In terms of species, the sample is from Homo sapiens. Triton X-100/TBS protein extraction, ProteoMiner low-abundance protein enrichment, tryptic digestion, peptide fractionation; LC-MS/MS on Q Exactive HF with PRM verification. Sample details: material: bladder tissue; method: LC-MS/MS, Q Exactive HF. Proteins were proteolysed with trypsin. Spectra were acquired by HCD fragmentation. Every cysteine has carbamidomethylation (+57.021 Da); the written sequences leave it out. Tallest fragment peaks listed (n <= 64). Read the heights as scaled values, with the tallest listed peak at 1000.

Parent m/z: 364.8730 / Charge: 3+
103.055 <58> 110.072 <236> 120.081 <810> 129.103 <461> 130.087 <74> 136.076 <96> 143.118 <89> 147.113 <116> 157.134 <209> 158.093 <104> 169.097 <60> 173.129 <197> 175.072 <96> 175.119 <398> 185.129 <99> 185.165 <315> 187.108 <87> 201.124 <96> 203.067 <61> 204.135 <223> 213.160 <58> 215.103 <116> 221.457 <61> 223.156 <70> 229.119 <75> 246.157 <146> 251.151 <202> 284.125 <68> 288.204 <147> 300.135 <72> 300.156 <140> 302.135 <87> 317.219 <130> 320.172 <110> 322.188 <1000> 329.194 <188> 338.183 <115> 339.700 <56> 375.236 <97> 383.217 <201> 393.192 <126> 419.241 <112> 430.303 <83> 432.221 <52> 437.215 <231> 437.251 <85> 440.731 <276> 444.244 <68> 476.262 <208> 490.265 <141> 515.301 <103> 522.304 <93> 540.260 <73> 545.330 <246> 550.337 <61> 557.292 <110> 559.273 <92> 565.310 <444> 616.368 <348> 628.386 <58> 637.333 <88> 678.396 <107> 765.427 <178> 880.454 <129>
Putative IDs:
1. LVDSIKDFR: 0.99
Mods: none
Explained intensity: 51%
Protein match: Cytoplasmic dynein 2 heavy chain 1 (DYNC2H1, Q8NCM8)
Residues: 448-456
Measured neutral mass: 1091.597 Da
Matched peaks: 175.119 is y_1 +R, 322.188 is y_2 +F, 437.215 is y_3 +D, 565.310 is y_4 +K, 678.396 is y_5 +I, 339.700 is y_5^2, 765.427 is y_6 +S, 383.217 is y_6^2, 880.454 is y_7 +D, 440.731 is y_7^2, 490.265 is y_8^2 +V, 213.160 is b_2 +LV, 158.093 is y_1-NH3, 432.221 is y_7-NH3^2, 185.165 is a_2, 173.129 is internal-SI-CO, 175.072 is internal-DS-CO, 187.108 is internal-VD-CO, 201.124 is internal-SI, 203.067 is internal-DS, 215.103 is internal-VD, 284.125 is internal-VDS-H2O, 302.135 is internal-VDS, 444.244 is internal-DSIK, 120.081 is F immonium